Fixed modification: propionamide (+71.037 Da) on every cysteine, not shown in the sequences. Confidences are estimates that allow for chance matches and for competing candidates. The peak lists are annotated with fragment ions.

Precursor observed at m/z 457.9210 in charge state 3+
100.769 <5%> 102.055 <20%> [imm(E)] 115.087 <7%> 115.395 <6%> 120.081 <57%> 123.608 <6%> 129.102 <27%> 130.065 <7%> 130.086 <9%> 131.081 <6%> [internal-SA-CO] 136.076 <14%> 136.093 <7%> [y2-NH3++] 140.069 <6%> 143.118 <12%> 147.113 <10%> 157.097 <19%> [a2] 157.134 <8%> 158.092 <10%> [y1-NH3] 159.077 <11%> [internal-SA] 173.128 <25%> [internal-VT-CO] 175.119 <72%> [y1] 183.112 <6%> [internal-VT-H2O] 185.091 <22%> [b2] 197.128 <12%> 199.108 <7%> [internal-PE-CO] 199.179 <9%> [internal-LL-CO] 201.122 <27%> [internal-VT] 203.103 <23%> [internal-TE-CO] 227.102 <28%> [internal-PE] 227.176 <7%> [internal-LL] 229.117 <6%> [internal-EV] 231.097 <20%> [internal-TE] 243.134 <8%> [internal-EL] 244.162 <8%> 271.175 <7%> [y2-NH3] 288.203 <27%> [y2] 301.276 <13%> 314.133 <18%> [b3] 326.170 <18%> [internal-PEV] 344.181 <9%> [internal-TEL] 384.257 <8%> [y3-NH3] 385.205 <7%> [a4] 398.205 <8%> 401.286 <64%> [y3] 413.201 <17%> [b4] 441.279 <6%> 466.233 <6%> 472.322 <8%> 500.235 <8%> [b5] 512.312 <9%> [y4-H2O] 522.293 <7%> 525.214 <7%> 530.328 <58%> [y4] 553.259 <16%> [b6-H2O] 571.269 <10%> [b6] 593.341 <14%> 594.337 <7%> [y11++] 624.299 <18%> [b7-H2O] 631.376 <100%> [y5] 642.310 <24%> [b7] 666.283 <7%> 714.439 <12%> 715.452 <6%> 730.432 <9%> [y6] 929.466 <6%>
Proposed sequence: SPEVSAAVTELLR 0.99
Elemental formula: C59H102N16O21; Calculated monoisotopic mass: 1370.7405 Da; Explained intensity: 72%; Bonds covered: 11 of 12

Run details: Sample details: method: Q Exactive HF. The enzyme used for digestion was trypsin. Frag. method: HCD.